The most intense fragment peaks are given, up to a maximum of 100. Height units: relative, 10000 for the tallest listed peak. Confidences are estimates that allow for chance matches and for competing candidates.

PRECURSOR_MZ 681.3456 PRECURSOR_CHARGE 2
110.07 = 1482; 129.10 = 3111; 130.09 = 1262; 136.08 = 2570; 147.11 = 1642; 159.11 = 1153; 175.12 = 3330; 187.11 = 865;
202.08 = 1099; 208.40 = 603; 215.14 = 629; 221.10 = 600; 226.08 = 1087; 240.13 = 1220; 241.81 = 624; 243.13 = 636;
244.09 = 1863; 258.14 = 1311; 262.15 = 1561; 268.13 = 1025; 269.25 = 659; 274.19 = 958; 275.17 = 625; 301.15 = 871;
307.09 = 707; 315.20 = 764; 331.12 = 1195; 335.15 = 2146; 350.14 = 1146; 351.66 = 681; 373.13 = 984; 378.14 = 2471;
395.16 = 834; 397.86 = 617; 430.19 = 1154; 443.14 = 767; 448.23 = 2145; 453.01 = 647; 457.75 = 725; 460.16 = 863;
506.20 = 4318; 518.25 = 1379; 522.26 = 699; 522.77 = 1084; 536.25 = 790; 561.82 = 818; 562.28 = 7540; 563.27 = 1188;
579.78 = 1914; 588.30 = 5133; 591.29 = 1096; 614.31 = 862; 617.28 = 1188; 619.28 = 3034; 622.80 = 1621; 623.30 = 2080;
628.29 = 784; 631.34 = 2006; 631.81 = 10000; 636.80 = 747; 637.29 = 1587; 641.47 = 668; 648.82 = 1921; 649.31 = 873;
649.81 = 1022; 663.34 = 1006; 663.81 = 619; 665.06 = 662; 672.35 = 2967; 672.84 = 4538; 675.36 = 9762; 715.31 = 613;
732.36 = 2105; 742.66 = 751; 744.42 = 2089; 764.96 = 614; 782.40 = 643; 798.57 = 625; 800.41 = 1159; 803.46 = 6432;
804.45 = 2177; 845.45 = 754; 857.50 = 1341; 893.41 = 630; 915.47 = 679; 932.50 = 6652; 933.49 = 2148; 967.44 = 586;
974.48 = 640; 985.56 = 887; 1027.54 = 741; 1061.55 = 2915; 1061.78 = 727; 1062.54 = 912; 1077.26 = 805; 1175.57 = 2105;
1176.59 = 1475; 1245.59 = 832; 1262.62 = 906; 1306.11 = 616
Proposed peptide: VSNEEKLNLC(+57.02)R, 99%
Modified residues: carbamidomethylation on C10; Chemical formula: C55H96N18O20S; Monoisotopic mass: 1360.6769 Da; Precursor error: -0.2 ppm; Backbone bonds with an ion: 10 of 10; Measured neutral mass: 1360.677 Da; Residues whose order the peaks leave open: none
What each peak is:
| m/z | ion |
|---|---|
| 175.12 | y1 |
| 335.15 | y2 |
| 448.23 | y3 |
| 562.28 | y4 |
| 675.36 | y5 |
| 803.46 | y6 |
| 932.50 | y7 |
| 1061.55 | y8 |
| 1175.57 | y9 |
| 588.30 | y9(2+) |
| 1262.62 | y10 |
| 631.81 | y10(2+) |
| 187.11 | b2 |
| 301.15 | b3 |
| 430.19 | b4 |
| 800.41 | b7 |
| 1027.54 | b9 |
| 915.47 | y7-17 |
| 457.75 | y7-18(2+) |
| 522.26 | y8-18(2+) |
| 522.77 | y8-17(2+) |
| 579.78 | y9-17(2+) |
| 1245.59 | y10-17 |
| 622.80 | y10-18(2+) |
| 623.30 | y10-17(2+) |
| 782.40 | b7-18 |
| 159.11 | a2 |
| 672.35 | p-18(2+) |
| 672.84 | p-17(2+) |
| 202.08 | internal SN |
| 226.08 | internal NE-18 |
| 240.13 | internal EK-18 |
| 244.09 | internal NE |
| 258.14 | internal EK |
| 331.12 | internal SNE |
| 373.13 | internal NEE |
| 460.16 | internal SNEE |

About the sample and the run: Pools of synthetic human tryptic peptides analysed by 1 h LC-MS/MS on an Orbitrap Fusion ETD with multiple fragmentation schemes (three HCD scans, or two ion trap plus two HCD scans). Experimental condition: run type: standard. The peptide ions were fragmented by HCD. Source: synthetic peptides.